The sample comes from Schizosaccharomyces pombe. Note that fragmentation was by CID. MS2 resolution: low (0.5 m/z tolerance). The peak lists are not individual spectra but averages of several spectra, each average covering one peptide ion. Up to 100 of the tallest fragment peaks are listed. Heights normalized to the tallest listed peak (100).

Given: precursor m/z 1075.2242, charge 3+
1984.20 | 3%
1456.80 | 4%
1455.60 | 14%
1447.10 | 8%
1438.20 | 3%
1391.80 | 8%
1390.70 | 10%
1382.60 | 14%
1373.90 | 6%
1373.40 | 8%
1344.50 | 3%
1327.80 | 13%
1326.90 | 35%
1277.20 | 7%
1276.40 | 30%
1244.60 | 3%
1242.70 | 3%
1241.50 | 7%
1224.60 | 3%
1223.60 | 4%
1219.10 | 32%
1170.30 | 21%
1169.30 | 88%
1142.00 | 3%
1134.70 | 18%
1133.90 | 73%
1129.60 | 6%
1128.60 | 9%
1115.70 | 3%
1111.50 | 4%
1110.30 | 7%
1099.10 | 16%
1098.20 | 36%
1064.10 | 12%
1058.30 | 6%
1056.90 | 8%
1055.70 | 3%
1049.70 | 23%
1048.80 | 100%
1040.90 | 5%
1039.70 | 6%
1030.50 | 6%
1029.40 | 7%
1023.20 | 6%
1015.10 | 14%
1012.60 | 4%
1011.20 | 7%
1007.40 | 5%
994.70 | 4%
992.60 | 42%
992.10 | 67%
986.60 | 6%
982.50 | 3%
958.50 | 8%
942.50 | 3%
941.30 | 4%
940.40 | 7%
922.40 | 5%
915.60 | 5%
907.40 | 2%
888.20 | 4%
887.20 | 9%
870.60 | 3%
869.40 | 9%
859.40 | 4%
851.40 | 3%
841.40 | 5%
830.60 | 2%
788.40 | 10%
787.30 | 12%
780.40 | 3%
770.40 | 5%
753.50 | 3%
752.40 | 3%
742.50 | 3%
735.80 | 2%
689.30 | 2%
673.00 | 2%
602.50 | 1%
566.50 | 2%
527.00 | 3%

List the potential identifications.
VSGAEQTDVAAVLPITQEAVEEAKPITEEAK 0.99

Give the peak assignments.
787.30: y_7+
915.60: y_8+
986.60: y_9+
1115.70: y_10+
1244.60: y_11+
992.10: y_18++
1048.80: y_19++
1098.20: y_20++
1133.90: y_21++
1169.30: y_22++
1276.40: y_24++
1326.90: y_25++
1390.70: y_26++
1455.60: y_27++
958.50: b_10+
1029.40: b_11+
1128.60: b_12+
1241.50: b_13+
869.40: b_9-H2O+
940.40: b_10-H2O+
1223.60: b_13-H2O+
859.40: a_9+
887.20: y_16++ or b_9+
1219.10: b_24++ or y_23++
870.60: b_9-H2O+ isotope
941.30: b_10-H2O+ isotope
1129.60: b_12+ isotope
1242.70: b_13+ isotope

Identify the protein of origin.
Large ribosomal subunit protein eL13 (rpl13, O74175), residues 141 to 171.